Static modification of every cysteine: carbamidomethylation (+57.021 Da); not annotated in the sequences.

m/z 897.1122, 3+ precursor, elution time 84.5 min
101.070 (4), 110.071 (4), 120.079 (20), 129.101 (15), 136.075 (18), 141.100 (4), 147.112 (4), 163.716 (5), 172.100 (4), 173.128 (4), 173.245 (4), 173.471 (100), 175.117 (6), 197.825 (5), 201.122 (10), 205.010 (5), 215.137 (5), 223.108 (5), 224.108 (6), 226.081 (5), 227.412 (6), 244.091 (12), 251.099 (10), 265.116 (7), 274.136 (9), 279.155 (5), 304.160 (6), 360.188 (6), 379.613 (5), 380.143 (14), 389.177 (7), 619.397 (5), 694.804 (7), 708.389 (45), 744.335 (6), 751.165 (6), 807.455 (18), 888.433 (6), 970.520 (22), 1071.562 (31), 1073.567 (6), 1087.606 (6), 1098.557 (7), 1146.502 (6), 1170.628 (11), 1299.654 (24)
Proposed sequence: NEDEDSPNKLYTLVTYVPVTTYK
Estimated probability: 90%
Other candidates: none
Molecular formula: C121H185N27O42; Calculated mass: 2688.3170 Da; Share of listed intensity explained: 37%; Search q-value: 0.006; Protein's organism: Labeo rohita; Measured neutral mass: 2688.315 Da; Order not fixed by the main ion series: N1-E2, D3-L13, P18-Y22
Ions assigned:
101.070 4 ?
110.071 4 ?
120.079 20 ?
129.101 15 y1-H2O+
136.075 18 imm Y
141.100 4 ?
147.112 4 y1+
163.716 5 ?
172.100 4 ?
173.128 4 ?
173.245 4 ?
173.471 100 ?
175.117 6 ?
197.825 5 ?
201.122 10 ?
205.010 5 ?
215.137 5 ?
223.108 5 ?
224.108 6 ?
226.081 5 b2-H2O+
227.412 6 ?
244.091 12 b2+
251.099 10 ?
265.116 7 ?
274.136 9 ?
279.155 5 ?
304.160 6 ?
360.188 6 YVP internal
379.613 5 ?
380.143 14 ?
389.177 7 ?
619.397 5 ?
694.804 7 b12-H2O++
708.389 45 y6+
744.335 6 ?
751.165 6 ?
807.455 18 y7+
888.433 6 ?
970.520 22 y8+
1071.562 31 y9+
1073.567 6 ?
1087.606 6 ?
1098.557 7 ?
1146.502 6 ?
1170.628 11 y10+
1299.654 24 ?

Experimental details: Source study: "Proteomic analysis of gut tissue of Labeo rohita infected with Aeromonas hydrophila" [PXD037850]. Origin (species): Labeo rohita. Digestion: trypsin. Instrument and fragmentation method: Orbitrap Fusion, HCD.